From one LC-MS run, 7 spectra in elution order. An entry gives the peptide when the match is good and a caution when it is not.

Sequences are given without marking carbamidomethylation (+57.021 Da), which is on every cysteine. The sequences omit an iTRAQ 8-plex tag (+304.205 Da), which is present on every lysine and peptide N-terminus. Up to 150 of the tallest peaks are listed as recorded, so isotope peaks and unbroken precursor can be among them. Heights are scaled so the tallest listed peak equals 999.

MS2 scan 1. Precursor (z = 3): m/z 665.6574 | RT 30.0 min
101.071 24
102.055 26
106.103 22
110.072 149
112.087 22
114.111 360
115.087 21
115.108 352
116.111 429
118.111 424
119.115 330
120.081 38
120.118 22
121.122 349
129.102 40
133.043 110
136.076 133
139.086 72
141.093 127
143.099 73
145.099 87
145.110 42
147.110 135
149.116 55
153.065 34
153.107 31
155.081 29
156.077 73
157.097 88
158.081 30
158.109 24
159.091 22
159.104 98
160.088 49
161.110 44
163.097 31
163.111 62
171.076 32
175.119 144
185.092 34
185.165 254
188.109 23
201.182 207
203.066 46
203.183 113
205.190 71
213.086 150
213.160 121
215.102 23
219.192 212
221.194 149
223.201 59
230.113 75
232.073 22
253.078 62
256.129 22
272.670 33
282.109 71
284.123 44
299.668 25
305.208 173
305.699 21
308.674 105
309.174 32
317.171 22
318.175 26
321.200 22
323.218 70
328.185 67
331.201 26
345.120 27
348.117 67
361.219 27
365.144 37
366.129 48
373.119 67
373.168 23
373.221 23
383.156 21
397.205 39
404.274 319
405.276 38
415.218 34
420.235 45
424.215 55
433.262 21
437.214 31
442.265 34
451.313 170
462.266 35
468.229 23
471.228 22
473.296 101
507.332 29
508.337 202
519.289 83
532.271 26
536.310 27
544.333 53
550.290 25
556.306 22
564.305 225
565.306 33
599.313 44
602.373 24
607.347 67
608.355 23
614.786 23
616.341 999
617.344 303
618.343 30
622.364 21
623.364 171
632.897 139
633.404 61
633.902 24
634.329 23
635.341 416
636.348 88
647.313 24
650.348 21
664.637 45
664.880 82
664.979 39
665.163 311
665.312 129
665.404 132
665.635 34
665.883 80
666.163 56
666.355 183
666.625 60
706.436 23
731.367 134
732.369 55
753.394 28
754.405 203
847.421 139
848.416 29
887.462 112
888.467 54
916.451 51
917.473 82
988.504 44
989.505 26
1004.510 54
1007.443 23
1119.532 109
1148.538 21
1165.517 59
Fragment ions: imm. R-NH3 at 112.09, reporter at 114.11, reporter at 115.11, reporter at 116.11, reporter at 118.11, reporter at 119.12, reporter at 120.12, reporter at 121.12, imm. C(cam) at 133.04, y1 at 175.12, internal PGT at 256.13, internal APD at 284.12, y6-H2O++ at 299.67, y6++ at 308.67, y6++ 13C at 309.17, y3 at 361.22, internal PDC at 373.12, internal TGVD at 373.17, b1 at 404.27, b1 13C at 405.28, y4 at 462.27, y5 at 519.29, a2 at 536.31, b2 at 564.31, b2 13C at 565.31, y6-NH3 at 599.31, a3 at 607.35, a3 13C at 608.36, y6 at 616.34, y6 13C at 617.34, y6 13C2 at 618.34, b3 at 635.34, b3 13C at 636.35, y7 at 731.37, y7 13C at 732.37, b5 at 847.42, y9 at 887.46, y9 13C at 888.47, y10 at 988.50, y10 13C at 989.51, b6 at 1007.44, y11 at 1148.54, b8 at 1165.52
Interpretation: VCAPDCTGVDPGTSVR [99%]
Formula: C74[13C]7H135N24[15N]O29S2 | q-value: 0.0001 | Species: Penaeus vannamei | Residues the ladder does not order: P4-D5, S14-V15

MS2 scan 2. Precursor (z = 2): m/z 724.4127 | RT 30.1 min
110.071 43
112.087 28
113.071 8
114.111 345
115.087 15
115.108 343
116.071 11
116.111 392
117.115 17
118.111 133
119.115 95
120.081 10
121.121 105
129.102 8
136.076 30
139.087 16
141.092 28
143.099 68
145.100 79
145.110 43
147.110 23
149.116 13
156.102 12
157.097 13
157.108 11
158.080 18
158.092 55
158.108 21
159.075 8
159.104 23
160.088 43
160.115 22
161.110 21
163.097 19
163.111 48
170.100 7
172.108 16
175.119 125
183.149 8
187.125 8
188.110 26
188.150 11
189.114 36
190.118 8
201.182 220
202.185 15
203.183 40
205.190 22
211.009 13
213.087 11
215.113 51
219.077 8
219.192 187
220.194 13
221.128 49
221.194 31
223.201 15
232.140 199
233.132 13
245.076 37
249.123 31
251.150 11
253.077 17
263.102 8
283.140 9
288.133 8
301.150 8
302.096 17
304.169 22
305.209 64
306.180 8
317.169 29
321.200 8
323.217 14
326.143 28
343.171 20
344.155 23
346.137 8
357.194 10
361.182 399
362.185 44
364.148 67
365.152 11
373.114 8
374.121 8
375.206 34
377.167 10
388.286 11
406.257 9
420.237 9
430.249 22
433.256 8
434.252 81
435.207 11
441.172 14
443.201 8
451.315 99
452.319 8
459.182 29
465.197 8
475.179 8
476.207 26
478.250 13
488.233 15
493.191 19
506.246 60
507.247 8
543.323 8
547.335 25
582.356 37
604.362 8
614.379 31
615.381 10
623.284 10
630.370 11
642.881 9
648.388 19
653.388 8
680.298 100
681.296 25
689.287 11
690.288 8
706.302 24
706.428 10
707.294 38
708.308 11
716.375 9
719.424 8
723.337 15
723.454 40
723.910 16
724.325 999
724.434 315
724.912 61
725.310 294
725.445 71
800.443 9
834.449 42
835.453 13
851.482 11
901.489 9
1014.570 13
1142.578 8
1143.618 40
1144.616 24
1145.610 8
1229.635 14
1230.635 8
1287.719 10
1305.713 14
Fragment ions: reporter at 114.11, reporter at 115.11, reporter at 116.11, reporter at 117.12, reporter at 118.11, reporter at 119.12, reporter at 121.12, imm. Y at 136.08, intact tag at 305.21, a1 at 406.26, b1 at 434.25, b2 at 547.34, y2 at 614.38, y2 13C at 615.38, b3-H2O at 630.37, b3 at 648.39, b4 at 719.42, y4 at 800.44, b5 at 834.45, b5 13C at 835.45, y5 at 901.49, y6 at 1014.57
Interpretation: ELTADKY [30%]

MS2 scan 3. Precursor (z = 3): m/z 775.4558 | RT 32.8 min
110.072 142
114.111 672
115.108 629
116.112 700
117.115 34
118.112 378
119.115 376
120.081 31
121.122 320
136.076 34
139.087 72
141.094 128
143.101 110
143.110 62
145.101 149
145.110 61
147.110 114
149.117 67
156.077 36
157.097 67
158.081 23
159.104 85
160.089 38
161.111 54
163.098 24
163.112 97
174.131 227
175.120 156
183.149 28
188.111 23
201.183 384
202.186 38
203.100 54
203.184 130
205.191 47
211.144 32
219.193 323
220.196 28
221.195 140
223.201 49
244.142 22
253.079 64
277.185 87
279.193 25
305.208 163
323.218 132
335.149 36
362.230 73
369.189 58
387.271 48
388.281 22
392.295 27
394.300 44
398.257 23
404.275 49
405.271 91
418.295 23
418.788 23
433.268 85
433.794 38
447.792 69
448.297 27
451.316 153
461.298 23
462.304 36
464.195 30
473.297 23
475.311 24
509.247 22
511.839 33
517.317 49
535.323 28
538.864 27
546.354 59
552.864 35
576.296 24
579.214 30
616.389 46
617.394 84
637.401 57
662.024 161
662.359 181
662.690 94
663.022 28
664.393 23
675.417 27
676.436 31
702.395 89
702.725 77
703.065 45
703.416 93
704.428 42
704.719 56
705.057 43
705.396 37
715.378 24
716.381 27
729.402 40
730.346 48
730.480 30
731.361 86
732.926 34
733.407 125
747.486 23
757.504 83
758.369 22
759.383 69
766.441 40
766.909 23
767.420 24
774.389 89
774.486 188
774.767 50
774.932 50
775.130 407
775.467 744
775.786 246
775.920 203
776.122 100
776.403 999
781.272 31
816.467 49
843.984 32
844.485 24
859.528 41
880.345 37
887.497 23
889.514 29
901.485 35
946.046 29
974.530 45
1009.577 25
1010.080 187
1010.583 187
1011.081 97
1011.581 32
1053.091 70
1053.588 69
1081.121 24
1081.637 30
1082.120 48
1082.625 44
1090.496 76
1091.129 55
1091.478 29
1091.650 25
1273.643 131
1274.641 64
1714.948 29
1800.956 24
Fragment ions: imm. H at 110.07, reporter at 114.11, reporter at 115.11, reporter at 116.11, reporter at 117.12, reporter at 118.11, reporter at 119.12, reporter at 121.12, b1 at 362.23, a2 at 405.27, b2 at 433.27, y1 at 451.32, b3 at 546.35, b4 at 617.39, y2 at 637.40, y5++ at 664.39, b5 at 730.48, y6++ at 732.93, y3 at 766.44, b10++ at 843.98, b10++ 13C at 844.49, b6 at 859.53, y9++ at 889.51, y10++ at 946.05
Interpretation: GAIALEHEKEWK as its M+1 isotope [90%]
Formula: C85[13C]21H171N26[15N]3O28 | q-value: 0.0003 | Species: Penaeus vannamei | Residues the ladder does not order: E8-K9

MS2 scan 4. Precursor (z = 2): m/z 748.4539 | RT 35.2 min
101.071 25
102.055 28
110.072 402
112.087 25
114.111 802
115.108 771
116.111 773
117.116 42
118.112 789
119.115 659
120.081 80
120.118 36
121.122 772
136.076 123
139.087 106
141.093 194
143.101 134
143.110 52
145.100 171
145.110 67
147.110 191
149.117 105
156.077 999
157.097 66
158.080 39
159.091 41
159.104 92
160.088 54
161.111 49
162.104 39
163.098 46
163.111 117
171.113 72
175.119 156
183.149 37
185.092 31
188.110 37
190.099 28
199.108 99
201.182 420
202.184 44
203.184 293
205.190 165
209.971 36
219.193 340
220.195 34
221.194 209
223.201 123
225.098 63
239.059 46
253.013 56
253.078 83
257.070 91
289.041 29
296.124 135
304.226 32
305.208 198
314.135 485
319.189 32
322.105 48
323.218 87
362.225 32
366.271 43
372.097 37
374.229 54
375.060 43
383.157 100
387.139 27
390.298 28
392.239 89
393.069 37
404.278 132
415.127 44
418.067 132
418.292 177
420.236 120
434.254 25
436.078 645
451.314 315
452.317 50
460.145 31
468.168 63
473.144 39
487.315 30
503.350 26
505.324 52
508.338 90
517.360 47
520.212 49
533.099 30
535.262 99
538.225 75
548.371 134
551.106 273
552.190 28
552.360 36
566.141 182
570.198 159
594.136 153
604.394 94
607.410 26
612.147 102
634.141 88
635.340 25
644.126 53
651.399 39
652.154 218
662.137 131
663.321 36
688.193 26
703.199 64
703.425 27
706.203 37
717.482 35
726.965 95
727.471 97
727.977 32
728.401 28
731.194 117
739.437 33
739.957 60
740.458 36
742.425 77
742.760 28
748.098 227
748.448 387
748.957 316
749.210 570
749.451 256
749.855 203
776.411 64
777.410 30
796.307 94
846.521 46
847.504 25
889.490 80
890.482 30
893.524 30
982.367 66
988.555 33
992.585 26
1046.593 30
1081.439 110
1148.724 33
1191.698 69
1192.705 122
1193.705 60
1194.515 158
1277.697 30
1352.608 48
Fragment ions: reporter at 114.11, reporter at 115.11, reporter at 116.11, reporter at 117.12, reporter at 118.11, reporter at 119.12, reporter at 120.12, reporter at 121.12, a1 at 392.24, b1 at 420.24, y1 at 451.31, y1 13C at 452.32, y2 at 508.34, b2 at 535.26, y3 at 607.41, b4 at 663.32, prec-H2O++ at 739.44, prec++ at 748.45, prec++ 13C at 748.96, prec++ 13C2 at 749.45, b5 at 776.41, b5 13C at 777.41, b6 at 889.49, b7 at 988.56
Interpretation: DDAGLLVGK [80%]

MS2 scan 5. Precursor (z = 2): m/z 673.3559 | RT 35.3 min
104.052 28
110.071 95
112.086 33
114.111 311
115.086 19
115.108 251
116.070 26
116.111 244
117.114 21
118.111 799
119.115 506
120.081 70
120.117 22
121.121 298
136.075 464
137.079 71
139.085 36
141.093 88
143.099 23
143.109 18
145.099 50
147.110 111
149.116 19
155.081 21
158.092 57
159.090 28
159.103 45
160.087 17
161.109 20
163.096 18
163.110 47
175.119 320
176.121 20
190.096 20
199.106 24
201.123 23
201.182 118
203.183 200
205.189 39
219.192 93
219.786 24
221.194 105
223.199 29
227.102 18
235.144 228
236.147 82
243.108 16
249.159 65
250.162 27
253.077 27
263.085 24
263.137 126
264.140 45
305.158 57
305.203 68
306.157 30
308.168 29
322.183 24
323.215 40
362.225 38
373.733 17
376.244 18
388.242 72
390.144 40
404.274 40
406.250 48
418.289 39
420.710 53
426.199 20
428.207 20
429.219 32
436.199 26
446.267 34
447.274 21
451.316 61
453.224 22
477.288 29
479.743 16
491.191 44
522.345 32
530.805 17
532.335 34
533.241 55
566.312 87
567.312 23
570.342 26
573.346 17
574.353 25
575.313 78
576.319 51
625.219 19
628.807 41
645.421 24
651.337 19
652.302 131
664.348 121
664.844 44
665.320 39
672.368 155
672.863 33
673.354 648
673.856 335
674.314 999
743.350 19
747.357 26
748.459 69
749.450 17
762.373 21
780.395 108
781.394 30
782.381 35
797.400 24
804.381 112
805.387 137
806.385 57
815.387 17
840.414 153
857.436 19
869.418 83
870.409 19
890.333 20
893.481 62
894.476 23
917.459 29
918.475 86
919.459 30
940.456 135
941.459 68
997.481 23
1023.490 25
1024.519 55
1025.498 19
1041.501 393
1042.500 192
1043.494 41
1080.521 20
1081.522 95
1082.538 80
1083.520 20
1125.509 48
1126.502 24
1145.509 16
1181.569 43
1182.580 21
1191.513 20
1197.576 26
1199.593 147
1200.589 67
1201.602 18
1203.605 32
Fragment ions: imm. M at 104.05, imm. R-NH3 at 112.09, reporter at 114.11, reporter at 115.11, reporter at 116.11, reporter at 117.11, reporter at 118.11, reporter at 119.12, reporter at 120.12, reporter at 121.12, y1-NH3 at 158.09, y1 at 175.12, y1 13C at 176.12, y2-NH3 at 305.16, y2 at 322.18, b1 at 406.25, y7-H2O++ at 426.20, y3-NH3 at 436.20, y3 at 453.22, b2 at 477.29, y4 at 566.31, y4 13C at 567.31, prec-H2O++ at 664.35, prec-H2O++ 13C at 664.84, prec++ at 673.35, prec++ 13C at 673.86, b5-H2O at 762.37, b5 at 780.40, b5 13C at 781.39, y6 at 782.38, y7 at 869.42, b6 at 893.48, y8 at 940.46, y8 13C at 941.46, b7 at 1024.52
Interpretation: TASSEIMFR [99%]
Formula: C51[13C]7H96N15[15N]O18S | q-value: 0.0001 | Species: Penaeus vannamei | Residues the ladder does not order: S4-E5

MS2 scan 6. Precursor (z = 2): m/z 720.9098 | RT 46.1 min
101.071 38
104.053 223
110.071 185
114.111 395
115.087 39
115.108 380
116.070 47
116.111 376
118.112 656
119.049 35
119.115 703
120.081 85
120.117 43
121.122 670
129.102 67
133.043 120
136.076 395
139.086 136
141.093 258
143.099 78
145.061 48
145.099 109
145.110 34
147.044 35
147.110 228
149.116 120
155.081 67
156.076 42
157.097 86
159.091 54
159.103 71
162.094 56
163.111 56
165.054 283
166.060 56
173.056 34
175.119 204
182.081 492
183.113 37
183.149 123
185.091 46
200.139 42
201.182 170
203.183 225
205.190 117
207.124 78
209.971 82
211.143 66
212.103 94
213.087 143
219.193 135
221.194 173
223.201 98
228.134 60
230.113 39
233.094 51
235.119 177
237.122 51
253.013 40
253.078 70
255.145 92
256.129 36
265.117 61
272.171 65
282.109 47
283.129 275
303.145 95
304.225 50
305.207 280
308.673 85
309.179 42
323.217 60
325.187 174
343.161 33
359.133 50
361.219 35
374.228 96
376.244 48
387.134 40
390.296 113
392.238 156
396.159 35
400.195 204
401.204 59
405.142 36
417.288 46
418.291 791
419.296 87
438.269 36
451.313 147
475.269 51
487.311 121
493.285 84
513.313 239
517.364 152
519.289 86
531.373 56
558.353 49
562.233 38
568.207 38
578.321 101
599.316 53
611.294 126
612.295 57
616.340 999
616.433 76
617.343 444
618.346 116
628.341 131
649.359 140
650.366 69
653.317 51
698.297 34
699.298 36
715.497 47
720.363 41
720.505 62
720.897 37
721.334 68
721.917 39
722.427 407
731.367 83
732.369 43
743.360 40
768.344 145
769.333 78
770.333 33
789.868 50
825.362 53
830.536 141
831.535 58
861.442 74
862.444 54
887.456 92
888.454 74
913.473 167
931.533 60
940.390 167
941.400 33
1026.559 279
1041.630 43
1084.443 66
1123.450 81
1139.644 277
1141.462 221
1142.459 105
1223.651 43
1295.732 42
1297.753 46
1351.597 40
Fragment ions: imm. H at 110.07, reporter at 114.11, reporter at 115.11, reporter at 116.11, reporter at 118.11, reporter at 119.12, reporter at 120.12, reporter at 121.12, y2 at 303.15, a1 at 390.30, y3 at 400.20, b1 at 418.29, b1 13C at 419.30, b2 at 517.36, y5 at 611.29, y5 13C at 612.30, b3 at 616.43, b4 at 715.50, b5 at 830.54, b5 13C at 831.54, b7 at 1041.63
Interpretation: LVVVDPNPHF [75%]

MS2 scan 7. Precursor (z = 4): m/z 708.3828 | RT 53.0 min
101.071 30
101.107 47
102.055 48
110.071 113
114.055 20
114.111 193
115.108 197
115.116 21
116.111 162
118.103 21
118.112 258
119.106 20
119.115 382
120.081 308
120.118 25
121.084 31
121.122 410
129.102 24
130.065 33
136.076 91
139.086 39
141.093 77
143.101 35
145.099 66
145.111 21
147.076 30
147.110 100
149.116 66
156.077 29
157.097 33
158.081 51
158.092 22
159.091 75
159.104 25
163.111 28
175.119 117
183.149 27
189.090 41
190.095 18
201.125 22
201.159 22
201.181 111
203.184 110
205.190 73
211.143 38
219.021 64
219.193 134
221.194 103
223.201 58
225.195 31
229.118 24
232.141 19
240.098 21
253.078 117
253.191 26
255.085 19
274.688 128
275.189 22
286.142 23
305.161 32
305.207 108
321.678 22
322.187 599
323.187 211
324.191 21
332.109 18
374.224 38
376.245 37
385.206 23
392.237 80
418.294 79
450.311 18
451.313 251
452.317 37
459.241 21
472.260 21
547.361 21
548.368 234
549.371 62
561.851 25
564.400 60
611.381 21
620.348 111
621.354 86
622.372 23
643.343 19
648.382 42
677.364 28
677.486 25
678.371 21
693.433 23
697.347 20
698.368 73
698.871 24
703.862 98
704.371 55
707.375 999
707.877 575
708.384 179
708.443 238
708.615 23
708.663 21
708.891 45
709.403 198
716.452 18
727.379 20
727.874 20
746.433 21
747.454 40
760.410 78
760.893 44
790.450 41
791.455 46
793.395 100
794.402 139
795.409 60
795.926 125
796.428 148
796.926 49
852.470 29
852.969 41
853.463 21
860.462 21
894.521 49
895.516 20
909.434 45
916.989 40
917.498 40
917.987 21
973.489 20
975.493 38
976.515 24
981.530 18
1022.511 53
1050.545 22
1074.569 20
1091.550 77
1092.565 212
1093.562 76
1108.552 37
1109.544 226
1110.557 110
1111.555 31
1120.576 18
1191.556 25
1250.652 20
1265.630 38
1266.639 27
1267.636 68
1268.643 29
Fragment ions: imm. Q at 101.07, imm. E at 102.06, imm. H at 110.07, reporter at 114.11, reporter at 115.11, reporter at 115.12, reporter at 116.11, reporter at 118.10, reporter at 118.11, reporter at 119.11, reporter at 119.12, reporter at 120.12, reporter at 121.12, imm. Y at 136.08, y2++ at 274.69, y2++ 13C at 275.19, b1 at 418.29, y1 at 451.31, y1 13C at 452.32, y2 at 548.37, y2 13C at 549.37, y8++ at 620.35, b3 at 648.38, b9++ at 703.86, b4 at 747.45, b10++ at 760.41, b11++ at 795.93, b11++ 13C at 796.43, b11++ 13C2 at 796.93, b12++ at 852.47, b12++ 13C at 852.97, b12++ 13C2 at 853.46, b5 at 894.52, b5 13C at 895.52, b13++ at 916.99, b13++ 13C at 917.50
Interpretation: ITEVFPYHDLALEQSSFPK as its M+1 isotope [70%] / ITEVFPYHDLALEQ[Deamidated]SSFPK [30%]
The extra dalton could be deamidation or an isotope peak.
Species: Penaeus vannamei

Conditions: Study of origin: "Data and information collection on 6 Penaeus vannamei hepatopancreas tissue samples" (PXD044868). Sampled organism(s): Penaeus vannamei. Sample conditions: material: hepatopancreas; treatment: white spot syndrome virus infection; time: 12 h post infection. Digest: trypsin. MS used: Q Exactive HF.